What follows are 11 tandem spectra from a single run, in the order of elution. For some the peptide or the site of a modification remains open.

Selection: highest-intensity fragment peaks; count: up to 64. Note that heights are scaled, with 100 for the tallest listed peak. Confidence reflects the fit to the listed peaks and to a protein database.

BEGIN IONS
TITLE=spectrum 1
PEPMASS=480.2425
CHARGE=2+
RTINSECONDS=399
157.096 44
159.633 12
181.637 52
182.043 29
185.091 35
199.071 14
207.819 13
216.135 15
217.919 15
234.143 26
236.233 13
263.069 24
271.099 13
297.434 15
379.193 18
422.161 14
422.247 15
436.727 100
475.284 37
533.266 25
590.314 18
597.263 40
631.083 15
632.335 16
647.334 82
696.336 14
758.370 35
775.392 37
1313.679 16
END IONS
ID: SPQGN[+0.9840]GALSK
ID confidence: 0.99
Not ruled out: nothing close
Fragment assignments: 157.096 = a2 | 185.091 = b2 | 216.135 = y2-H2O | 234.143 = y2 | 379.193 = y8-H2O²⁺ | 436.727 = y9²⁺ | 475.284 = y5 | 590.314 = y6 | 647.334 = y7 | 758.370 = y8-NH3 | 775.392 = y8

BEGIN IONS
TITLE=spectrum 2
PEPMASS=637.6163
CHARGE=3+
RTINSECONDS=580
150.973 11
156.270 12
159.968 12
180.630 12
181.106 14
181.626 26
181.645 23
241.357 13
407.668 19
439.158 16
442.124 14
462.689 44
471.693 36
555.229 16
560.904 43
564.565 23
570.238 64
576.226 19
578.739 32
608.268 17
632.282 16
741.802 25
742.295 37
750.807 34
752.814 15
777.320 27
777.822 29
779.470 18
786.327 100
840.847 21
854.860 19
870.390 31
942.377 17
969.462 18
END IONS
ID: GEDHHHTQVDQSEAHIA
ID confidence: 0.99
Not ruled out: nothing close
Fragment assignments: 407.668 = b7²⁺ | 439.158 = b4 | 462.689 = b8-H2O²⁺ | 471.693 = b8²⁺ | 570.238 = b10-NH3²⁺ | 576.226 = b5 | 578.739 = b10²⁺ | 741.802 = b13-H2O²⁺ | 742.295 = b13-NH3²⁺ | 750.807 = b13²⁺ | 777.320 = b14-H2O²⁺ | 777.822 = b14-NH3²⁺ | 786.327 = b14²⁺ | 854.860 = b15²⁺ | 870.390 = y8 | 942.377 = b8 | 969.462 = y9

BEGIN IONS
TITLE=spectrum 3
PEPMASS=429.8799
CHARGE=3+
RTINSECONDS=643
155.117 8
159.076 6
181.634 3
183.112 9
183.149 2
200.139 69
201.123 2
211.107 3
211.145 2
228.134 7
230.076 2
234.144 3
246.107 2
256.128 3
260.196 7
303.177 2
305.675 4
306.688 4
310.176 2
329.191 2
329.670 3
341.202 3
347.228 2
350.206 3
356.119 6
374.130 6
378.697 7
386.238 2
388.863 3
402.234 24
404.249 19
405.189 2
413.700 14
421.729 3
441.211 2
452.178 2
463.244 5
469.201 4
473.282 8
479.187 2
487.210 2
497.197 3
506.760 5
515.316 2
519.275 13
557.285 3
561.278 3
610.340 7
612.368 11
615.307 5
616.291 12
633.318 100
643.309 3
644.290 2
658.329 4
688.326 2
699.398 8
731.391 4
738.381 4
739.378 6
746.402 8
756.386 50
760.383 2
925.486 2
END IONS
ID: SSTSSVEHGLGAR
ID confidence: 0.90
Not ruled out: nothing close
Fragment assignments: 303.177 = y3 | 305.675 = y6²⁺ | 463.244 = y9²⁺ | 473.282 = y5 | 506.760 = y10²⁺ | 557.285 = y11²⁺ | 610.340 = y6 | 739.378 = y7 | 925.486 = y9

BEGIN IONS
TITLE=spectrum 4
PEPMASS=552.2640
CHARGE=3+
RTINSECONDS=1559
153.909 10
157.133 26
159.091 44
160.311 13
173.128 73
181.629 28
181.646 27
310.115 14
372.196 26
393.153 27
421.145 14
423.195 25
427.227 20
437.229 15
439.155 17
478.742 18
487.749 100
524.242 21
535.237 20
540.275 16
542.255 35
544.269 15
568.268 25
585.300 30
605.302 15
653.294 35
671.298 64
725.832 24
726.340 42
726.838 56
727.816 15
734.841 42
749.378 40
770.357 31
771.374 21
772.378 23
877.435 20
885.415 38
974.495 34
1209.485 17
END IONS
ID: KVNENWNVEDGHIT
ID confidence: 0.90
Not ruled out: nothing close
Fragment assignments: 159.091 = immonium W | 310.115 = int. DGH | 423.195 = int. DGHI | 427.227 = y4 | 439.155 = int. EDGH | 524.242 = y5-H2O | 542.255 = y5 | 568.268 = b5-NH3 | 585.300 = b5 | 653.294 = y6-H2O | 671.298 = y6 | 770.357 = y7 | 771.374 = b6 | 885.415 = b7

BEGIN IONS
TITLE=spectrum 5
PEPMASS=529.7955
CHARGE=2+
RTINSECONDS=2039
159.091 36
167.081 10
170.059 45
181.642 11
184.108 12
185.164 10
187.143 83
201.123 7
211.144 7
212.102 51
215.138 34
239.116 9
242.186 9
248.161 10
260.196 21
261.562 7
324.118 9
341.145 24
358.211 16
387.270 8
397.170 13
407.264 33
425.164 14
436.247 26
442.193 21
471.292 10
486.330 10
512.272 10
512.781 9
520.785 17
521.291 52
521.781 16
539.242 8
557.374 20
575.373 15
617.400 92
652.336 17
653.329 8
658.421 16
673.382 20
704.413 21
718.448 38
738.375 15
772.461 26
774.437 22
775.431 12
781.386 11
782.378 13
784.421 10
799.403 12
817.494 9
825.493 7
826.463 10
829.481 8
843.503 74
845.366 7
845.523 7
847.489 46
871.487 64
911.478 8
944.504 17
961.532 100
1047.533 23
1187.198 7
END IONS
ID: PNETPIFLK
ID confidence: 0.99
Not ruled out: nothing close
Fragment assignments: 184.108 = a2 | 211.144 = int. PI | 212.102 = b2 | 242.186 = y2-H2O | 260.196 = y2 | 324.118 = b3-NH3 | 341.145 = b3 | 358.211 = int. PIF | 407.264 = y3 | 425.164 = b4-NH3 | 442.193 = b4 | 471.292 = int. PIFL | 539.242 = b5 | 617.400 = y5 | 718.448 = y6 | 781.386 = b7-H2O | 799.403 = b7 | 829.481 = y7-H2O | 847.489 = y7 | 944.504 = y8-NH3 | 961.532 = y8

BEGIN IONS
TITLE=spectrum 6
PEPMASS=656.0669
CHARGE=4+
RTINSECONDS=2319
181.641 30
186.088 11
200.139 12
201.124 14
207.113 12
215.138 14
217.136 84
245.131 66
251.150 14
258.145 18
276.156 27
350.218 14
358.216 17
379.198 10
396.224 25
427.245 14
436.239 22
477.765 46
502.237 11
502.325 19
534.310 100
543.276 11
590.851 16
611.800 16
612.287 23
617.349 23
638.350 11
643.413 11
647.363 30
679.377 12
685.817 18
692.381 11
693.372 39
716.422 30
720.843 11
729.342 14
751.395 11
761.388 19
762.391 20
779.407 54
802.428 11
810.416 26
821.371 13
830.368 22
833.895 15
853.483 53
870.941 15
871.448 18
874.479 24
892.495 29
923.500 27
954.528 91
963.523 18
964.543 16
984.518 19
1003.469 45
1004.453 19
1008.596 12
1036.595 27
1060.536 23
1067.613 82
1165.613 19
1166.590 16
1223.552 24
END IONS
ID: VIHINDSLANSSFGYSDN[+0.9840]HISTTK
ID confidence: 0.80
Not ruled out: other (0.20)
Fragment assignments: 350.218 = b3 | 436.239 = y4 | 502.237 = y9²⁺ | 612.287 = y11²⁺ | 685.817 = y12²⁺ | 692.381 = b6 | 729.342 = y13²⁺ | 761.388 = b7-H2O | 762.391 = b7-NH3 | 779.407 = b7 | 874.479 = b8-H2O | 892.495 = b8 | 963.523 = b9 | 1003.469 = y9 | 1060.536 = b10-NH3 | 1223.552 = y11

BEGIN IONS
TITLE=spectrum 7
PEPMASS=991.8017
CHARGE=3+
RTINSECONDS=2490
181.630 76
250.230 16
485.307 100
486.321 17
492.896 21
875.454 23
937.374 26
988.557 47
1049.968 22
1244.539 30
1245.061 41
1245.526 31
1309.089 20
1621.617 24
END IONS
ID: EQWHGSHASAGNDEDIHILAFGDPQIK with an M+1 precursor
ID confidence: 0.60
Not ruled out: other (0.40)
Fragment assignments: 485.307 = y4 | 875.454 = y8 | 988.557 = y9 | 1244.539 = b23²⁺ | 1621.617 = b15

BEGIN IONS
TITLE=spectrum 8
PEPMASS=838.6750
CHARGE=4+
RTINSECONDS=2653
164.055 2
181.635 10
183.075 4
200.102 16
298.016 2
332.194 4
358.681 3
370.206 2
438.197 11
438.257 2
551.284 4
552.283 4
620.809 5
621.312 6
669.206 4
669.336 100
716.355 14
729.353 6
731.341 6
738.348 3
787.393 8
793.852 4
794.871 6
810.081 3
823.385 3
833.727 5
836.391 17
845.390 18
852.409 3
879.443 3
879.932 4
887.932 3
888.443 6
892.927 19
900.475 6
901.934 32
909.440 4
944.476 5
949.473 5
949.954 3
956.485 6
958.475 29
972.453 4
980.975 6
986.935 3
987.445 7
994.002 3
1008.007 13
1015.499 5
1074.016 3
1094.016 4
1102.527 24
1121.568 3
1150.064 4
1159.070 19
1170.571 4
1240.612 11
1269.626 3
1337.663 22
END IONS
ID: VVSEHVENAGVHSGDATLIVPPQDLAPETVDR
ID confidence: 0.90
Not ruled out: nothing close
Fragment assignments: 358.681 = y6²⁺ | 438.197 = int. PPQD | 551.284 = int. PPQDL | 552.283 = b5 | 620.809 = y11²⁺ | 621.312 = y11²⁺+i | 669.336 = y12²⁺ | 716.355 = y6 | 787.393 = y7 | 794.871 = b16²⁺ | 836.391 = b17-H2O²⁺ | 845.390 = b17²⁺ | 879.443 = b26³⁺ | 892.927 = b18-H2O²⁺ | 900.475 = y8 | 901.934 = b18²⁺ | 949.473 = b19-H2O²⁺ | 949.954 = b19-NH3²⁺ | 958.475 = b19²⁺ | 1008.007 = b20²⁺ | 1015.499 = y9 | 1121.568 = b11 | 1240.612 = y11 | 1337.663 = y12

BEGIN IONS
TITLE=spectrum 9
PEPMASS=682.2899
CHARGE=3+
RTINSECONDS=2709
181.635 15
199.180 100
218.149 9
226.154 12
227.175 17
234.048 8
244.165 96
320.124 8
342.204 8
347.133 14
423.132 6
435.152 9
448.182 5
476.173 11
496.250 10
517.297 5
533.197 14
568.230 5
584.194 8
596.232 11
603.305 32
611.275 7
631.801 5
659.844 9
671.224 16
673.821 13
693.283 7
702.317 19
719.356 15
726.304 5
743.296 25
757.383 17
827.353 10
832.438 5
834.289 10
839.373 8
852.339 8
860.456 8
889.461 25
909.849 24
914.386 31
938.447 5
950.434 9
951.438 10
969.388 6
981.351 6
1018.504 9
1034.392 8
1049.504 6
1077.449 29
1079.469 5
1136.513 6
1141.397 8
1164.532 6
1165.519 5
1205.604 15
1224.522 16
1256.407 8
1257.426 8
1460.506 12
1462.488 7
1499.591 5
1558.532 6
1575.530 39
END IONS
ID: LIDGFDC[+57.0215]FYSTDDHDPK
ID confidence: 0.99
Not ruled out: nothing close
Fragment assignments: 199.180 = a2 | 226.154 = y2-H2O | 227.175 = b2 | 244.165 = y2 | 320.124 = int. DGF | 342.204 = b3 | 423.132 = int. FDC[+57.0215] | 435.152 = int. DGFD | 496.250 = y4 | 611.275 = y5 | 726.304 = y6 | 827.353 = y7 | 852.339 = y14²⁺ | 909.849 = y15²⁺ | 914.386 = y8 | 1077.449 = y9 | 1224.522 = y10 | 1499.591 = y12

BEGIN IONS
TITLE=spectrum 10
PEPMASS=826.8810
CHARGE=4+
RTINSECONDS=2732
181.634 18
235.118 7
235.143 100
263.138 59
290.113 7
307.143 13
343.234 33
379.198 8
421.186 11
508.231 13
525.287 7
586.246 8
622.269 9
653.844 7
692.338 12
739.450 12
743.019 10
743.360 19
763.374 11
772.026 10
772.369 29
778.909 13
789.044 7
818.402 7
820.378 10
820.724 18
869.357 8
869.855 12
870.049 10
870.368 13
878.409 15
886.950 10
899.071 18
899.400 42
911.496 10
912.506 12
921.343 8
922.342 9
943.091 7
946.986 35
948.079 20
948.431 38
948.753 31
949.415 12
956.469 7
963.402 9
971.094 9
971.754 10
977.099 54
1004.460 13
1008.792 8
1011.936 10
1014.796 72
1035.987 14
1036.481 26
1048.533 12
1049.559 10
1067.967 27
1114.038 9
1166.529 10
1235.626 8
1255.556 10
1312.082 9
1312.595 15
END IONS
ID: YVLSFSEDQIRGEDASYETVHDATGINC[+57.0215]K
ID confidence: 0.90
Not ruled out: nothing close
Fragment assignments: 235.143 = a2 | 263.138 = b2 | 290.113 = y2-NH3 | 307.143 = y2 | 421.186 = y3 | 508.231 = y9²⁺ | 692.338 = y6 | 763.374 = y7 | 820.378 = b14²⁺ | 870.049 = y23³⁺ | 878.409 = y8 | 899.071 = y24³⁺ | 899.400 = y24³⁺+i | 948.079 = y25³⁺ | 977.099 = y26³⁺ | 1014.796 = y27³⁺

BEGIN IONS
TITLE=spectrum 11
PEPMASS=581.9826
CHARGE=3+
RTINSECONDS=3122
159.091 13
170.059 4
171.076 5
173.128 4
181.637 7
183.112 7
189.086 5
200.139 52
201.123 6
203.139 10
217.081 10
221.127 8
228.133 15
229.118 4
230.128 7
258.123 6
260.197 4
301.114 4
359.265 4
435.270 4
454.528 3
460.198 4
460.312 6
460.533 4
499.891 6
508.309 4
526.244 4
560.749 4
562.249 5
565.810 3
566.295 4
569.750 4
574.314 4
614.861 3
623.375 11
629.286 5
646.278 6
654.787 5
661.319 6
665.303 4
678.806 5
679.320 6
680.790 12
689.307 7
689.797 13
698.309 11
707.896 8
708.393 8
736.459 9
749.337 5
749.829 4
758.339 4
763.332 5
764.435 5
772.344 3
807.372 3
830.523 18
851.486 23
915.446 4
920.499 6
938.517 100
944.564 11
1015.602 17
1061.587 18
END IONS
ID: TDIDANVANPLK[+57.0215]FLR
ID confidence: 0.40
Not ruled out: other (0.60)
Fragment assignments: 189.086 = a2 | 217.081 = b2 | 435.270 = y3 | 508.309 = y8²⁺ | 614.861 = y10²⁺ | 707.896 = y12²⁺ | 708.393 = y12²⁺+i | 764.435 = y13²⁺ | 830.523 = y6 | 944.564 = y7 | 1015.602 = y8

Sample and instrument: Organism(s): Saccharomyces cerevisiae. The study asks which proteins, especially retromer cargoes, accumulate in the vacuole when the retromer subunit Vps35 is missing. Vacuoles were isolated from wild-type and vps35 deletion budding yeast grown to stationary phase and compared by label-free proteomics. Sample conditions: strain: BY4741; material: isolated vacuoles; genotype: vps35 deletion; time: stationary phase. For digestion, trypsin was used. Fragmentation: HCD; instrument: Orbitrap Eclipse.